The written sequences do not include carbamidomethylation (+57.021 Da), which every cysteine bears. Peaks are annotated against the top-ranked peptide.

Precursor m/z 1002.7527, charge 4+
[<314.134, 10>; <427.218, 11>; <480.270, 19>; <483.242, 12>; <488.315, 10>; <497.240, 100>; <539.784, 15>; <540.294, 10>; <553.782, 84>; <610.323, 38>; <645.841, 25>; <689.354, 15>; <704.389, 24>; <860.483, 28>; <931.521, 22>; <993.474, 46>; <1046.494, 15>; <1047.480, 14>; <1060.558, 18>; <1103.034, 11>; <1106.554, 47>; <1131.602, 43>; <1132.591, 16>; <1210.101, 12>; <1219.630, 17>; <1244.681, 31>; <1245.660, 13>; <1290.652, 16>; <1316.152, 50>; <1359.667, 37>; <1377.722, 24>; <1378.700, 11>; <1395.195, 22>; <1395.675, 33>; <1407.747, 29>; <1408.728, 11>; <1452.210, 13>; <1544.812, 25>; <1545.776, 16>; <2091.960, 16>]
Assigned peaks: 488.32 [y4], 704.39 [y6], 860.48 [y8], 931.52 [y9], 1060.56 [y10], 1131.60 [y11], 1244.68 [y12], 1407.75 [y13], 1544.81 [y14], 2091.96 [y19], 1046.49 [y19++], 1103.03 [y20++], 1210.10 [y22++], 1316.15 [y24++], 1359.67 [y25++], 1395.20 [y26++], 480.27 [b4], 993.47 [b9], 497.24 [b9++], 1106.55 [b10], 553.78 [b10++], 1219.63 [b11], 610.32 [b11++], 645.84 [b12++], 1377.72 [b13], 689.35 [b13++], 314.13 [int. PDT], 427.22 [int. PDTL]
Sequence: SVRHPETGEIIASPDTLITEDMAHYIAEAGVSEVTIR
Confidence: near certain, 99%
PTMs: none; Chemical formula: C173H279N47O60S; Calculated monoisotopic mass: 4006.9946 Da; Intensity explained: 82%; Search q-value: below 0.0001; Protein: DNA-directed RNA polymerase subunit beta' (rpoC, Q8DS47); Species: Streptococcus mutans; Precursor neutral mass: 4006.982 Da

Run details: Source organism: Streptococcus mutans serotype C. Conditions of this sample: material: cytoplasmic membrane; medium: Terleckyj defined medium; genotype: sfp deletion. Digested with trypsin. The spectra were recorded on Q Exactive HF.